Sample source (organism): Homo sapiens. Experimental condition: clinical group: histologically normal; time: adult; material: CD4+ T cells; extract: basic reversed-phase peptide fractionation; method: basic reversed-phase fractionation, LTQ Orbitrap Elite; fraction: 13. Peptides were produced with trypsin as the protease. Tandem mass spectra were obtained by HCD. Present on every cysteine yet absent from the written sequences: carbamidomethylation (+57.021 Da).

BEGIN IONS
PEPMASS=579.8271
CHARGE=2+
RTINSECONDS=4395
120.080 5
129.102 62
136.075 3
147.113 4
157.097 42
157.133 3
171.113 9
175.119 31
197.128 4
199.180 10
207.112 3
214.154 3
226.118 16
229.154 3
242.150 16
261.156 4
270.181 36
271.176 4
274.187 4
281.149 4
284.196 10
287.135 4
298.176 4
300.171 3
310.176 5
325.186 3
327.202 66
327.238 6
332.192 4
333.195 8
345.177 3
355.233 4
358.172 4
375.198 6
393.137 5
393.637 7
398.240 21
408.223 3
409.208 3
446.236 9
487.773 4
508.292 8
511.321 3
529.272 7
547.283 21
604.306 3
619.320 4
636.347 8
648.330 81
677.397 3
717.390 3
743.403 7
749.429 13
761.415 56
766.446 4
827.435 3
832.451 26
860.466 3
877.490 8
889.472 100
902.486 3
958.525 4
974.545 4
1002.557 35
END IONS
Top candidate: (carb)-LLGAITTAAER 99%
Calculated mass: 1157.6404 Da
Error: -0.7 ppm
Cleavages seen: 9 of 10
Protein match: Protein diaphanous homolog 2 (DIAPH2, O60879)
Protein positions: 294-304
Observed mass: 1157.640 Da
Peak labels:
129.10	a1
157.10	b1
171.11	LG internal
175.12	y1
242.15	LGA internal
270.18	b2
287.14	y2-17
327.20	b3
345.18	TTAA internal
355.23	LGAI internal
358.17	y3-17
375.20	y3
398.24	b4
446.24	y4
511.32	b5
529.27	y5-18
547.28	y5
648.33	y6
743.40	y7-18
761.42	y7
766.45	b8-18
832.45	y8
889.47	y9
1002.56	y10